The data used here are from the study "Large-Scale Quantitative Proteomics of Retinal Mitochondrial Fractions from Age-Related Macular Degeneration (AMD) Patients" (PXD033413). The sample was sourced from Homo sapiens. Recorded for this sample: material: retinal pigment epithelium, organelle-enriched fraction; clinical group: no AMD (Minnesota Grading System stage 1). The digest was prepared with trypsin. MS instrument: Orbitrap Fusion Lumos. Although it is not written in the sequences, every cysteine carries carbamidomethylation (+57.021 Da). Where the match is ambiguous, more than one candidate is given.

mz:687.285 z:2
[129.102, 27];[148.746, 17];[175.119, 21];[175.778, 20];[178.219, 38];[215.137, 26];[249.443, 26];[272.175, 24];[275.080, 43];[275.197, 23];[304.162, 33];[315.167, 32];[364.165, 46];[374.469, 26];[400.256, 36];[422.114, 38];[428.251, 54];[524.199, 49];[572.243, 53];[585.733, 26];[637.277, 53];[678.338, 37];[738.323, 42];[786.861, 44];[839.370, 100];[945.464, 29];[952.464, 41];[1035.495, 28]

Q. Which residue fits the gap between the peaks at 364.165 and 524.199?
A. gap=160.034; residue=cysteine (C) with carbamidomethylation; residue mass=160.031

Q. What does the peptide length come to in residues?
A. 11 amino acid residues.

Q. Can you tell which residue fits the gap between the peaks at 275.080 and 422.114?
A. Gap of 147.034 observed, consistent with residue mass 147.035 for methionine (M) with oxidation.

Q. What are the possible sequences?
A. NCM[Oxidation]LTTICCGK
Posterior probability: 99%
Close rivals: n/a

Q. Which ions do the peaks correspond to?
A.
364.17	y3 +CGK
524.20	y4 +C
637.28	y5 +I
738.32	y6 +T
839.37	y7 +T
952.46	y8 +L
275.08	b2 +NC
422.11	b3 +M[Oxidation]
129.10	y1-H2O
1035.50	y9-CH4SO

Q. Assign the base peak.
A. The signal at m/z 839.370 corresponds to y7, namely the last 7 residues (TTICCGK), charge 1+.

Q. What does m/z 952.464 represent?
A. The peak at m/z 952.464 is y8: the last 8 residues (LTTICCGK), charge 1+.

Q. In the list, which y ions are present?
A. y3, y4, y5, y6, y7 and y8.

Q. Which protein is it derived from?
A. Rhodopsin (RHO, P08100), residues 315 to 325.